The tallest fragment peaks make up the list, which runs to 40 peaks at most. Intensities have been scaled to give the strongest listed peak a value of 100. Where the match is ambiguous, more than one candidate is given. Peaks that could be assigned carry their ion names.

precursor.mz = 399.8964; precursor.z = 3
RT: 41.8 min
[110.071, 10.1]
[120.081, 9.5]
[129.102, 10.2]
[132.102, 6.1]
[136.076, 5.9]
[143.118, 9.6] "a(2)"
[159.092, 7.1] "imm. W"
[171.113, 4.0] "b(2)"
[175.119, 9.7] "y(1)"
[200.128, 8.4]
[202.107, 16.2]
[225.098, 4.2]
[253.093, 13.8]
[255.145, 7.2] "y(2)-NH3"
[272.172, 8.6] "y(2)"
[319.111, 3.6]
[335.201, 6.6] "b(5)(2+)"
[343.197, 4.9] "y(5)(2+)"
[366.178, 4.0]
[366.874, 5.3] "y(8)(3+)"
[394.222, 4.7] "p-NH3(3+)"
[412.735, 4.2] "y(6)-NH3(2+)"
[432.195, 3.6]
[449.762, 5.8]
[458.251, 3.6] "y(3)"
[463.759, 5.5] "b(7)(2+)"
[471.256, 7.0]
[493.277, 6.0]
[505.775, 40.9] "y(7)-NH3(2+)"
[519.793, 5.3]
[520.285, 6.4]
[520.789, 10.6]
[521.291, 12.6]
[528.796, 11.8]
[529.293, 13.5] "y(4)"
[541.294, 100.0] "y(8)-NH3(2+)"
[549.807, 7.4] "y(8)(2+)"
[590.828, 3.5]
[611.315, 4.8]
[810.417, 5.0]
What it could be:
  VAWRRAWPR - 99%
Modified residues: none | Calculated mass: 1196.6679 Da | Precursor error: -0.5 ppm | Cleavages seen: 7 of 8 | Measured neutral mass: 1196.667 Da

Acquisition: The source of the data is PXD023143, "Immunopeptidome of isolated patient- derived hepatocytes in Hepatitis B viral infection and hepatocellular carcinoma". The sample derives from Homo sapiens. Sample conditions: extract: HLA-I bound peptides (immunoprecipitation). The peptides were measured without protease digestion. The spectra come from Orbitrap Fusion Lumos, and fragmentation was by HCD.